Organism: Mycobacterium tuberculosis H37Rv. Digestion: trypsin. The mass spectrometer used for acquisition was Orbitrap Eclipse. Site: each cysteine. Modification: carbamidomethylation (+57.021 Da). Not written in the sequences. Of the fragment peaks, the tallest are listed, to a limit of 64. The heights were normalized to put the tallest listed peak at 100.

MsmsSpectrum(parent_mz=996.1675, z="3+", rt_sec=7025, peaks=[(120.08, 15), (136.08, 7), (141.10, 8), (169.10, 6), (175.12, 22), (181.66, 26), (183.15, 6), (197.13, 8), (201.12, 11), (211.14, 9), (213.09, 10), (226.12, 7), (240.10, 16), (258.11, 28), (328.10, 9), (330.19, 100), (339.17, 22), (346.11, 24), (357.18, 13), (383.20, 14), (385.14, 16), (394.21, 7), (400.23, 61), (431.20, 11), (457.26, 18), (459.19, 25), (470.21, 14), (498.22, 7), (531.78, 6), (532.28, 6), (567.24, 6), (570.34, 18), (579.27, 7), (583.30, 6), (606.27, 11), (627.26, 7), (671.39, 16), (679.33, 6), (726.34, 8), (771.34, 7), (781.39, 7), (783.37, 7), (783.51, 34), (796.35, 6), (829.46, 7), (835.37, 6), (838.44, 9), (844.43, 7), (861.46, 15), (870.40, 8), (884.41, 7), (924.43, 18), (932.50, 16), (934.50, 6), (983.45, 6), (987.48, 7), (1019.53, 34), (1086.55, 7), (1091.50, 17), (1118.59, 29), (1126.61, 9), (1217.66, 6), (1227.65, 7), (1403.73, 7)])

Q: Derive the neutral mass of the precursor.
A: 2985.481 Da, obtained as 3 × (m/z − 1.00728).

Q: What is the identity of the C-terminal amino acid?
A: Arginine, written R.

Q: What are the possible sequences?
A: EQVMLKEEVGPDDIADVVSAW[+3.9949]TGIPAGR
Match probability: 90%
Alternative assignments: none

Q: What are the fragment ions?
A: y1 (175.12), y4 (400.23), y6 (570.34), y7 (671.39), y8 (861.46), y9 (932.50), y10 (1019.53), y11 (1118.59), y12 (1217.66), y14 (1403.73), b2 (258.11), b3 (357.18), b8 (987.48), b9 (1086.55), y4-17 (383.20), y8-17 (844.43), b2-18 (240.10), b3-18 (339.17), PA-28 internal (141.10), PA internal (169.10), IP-28 internal (183.15), IP internal (211.14), PD internal (213.09), PAG internal (226.12), GPDD internal (385.14), PDDIAD internal (627.26)

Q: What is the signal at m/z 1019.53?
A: For m/z 1019.53, the assignment is y10: the last 10 residues (SAWTGIPAGR), charge 1+.